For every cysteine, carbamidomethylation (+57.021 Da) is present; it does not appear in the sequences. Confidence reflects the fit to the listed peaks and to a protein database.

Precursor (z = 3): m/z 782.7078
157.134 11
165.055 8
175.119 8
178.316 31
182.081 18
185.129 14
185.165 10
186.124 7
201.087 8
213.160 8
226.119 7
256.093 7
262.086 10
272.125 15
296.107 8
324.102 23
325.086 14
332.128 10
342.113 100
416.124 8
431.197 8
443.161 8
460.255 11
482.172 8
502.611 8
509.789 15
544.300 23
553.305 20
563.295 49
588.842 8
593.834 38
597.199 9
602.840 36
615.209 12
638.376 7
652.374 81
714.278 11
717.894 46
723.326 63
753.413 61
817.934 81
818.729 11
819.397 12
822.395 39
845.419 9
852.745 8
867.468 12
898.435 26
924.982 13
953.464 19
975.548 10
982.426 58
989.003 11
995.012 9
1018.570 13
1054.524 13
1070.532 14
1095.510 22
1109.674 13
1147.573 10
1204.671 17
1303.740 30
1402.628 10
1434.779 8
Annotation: 157.134 = a2 | 182.081 = y1 | 185.129 = b2 | 324.102 = y2-H2O | 342.113 = y2 | 443.161 = y3 | 482.172 = y4-H2O | 544.300 = b11 2+ | 593.834 = b12 2+ | 597.199 = y5-H2O | 615.209 = y5 | 714.278 = y6
Candidate: LAGKPTHVN[-17.0265]VSVVM[+15.9949]AEVDGTCY
Confidence: 35%
Neutral mass: 2345.102 Da

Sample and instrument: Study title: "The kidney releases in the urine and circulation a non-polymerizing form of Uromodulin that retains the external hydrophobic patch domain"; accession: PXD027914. This one is from Homo sapiens. Conditions of this sample: method: Orbitrap Fusion Lumos, trypsin digest, EThcD. Digested with trypsin. Precursor fragmentation: HCD.